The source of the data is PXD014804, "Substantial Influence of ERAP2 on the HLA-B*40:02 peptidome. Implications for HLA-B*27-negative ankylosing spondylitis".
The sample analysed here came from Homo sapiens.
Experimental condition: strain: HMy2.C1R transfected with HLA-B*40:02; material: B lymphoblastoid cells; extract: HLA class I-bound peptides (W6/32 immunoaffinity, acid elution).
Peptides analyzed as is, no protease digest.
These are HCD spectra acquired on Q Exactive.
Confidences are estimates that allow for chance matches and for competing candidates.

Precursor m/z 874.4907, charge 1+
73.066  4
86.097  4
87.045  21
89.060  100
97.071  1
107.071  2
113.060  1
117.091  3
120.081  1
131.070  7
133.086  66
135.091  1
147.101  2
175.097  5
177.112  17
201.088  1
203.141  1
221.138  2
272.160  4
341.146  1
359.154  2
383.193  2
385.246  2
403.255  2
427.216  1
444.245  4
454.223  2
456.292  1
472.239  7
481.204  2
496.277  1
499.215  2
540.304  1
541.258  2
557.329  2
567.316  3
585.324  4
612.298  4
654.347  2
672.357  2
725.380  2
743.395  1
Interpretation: EQTIISAL
How sure: 55%
Lower-ranked matches: AETGLLSAI - 25%; something unlisted - 20%
What each peak is (top candidate):
203.141 → y2
403.255 → y4
359.154 → b3
472.239 → b4
585.324 → b5
672.357 → b6
743.395 → b7
272.160 → y3-18
385.246 → y4-18
454.223 → b4-18
567.316 → b5-18
654.347 → b6-18
725.380 → b7-18
444.245 → a4
557.329 → a5
86.097 → imm L/I